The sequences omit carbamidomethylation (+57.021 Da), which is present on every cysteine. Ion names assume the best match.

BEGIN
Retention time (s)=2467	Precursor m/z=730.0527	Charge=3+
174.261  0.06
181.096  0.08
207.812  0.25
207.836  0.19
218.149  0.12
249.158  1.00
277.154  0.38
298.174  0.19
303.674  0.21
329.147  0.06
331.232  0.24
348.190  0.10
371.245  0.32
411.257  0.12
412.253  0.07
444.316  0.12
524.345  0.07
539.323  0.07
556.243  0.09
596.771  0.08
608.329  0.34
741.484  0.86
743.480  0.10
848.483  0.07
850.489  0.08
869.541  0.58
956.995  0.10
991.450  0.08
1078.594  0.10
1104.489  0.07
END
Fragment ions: 218.149: y2, 249.158: a2, 277.154: b2, 298.174: internal PTV, 331.232: y3, 348.190: b3, 371.245: y7++, 411.257: internal PTVI, 444.316: y4, 524.345: internal PTVIL, 741.484: y7, 869.541: y9
Interpretation: IYAAFHEASNSQGAPTVILAK [probable, 90%]
Molecular formula: C99H154N26O30
Theoretical neutral mass: 2187.1324 Da
Error: +1.8 ppm
Intensity explained: 66%
Neutral mass: 2187.136 Da
Residues whose order the peaks leave open: I1-Y2, A4-Q12, G13-A14, P15-V17, A20-K21

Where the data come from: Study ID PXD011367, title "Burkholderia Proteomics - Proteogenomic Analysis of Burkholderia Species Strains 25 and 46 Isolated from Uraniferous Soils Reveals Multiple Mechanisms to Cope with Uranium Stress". Sample organism: Burkholderia sp. H5.7(2011). Sample details: strain: SRS-46; genome: SAMN08567954; material: cells; treatment: untreated (no uranium); dose: 0 µM uranium; time: 1 day; medium: 4 M medium with 0.04% yeast extract. The proteins were cleaved with trypsin. Analysis was carried out on Q Exactive.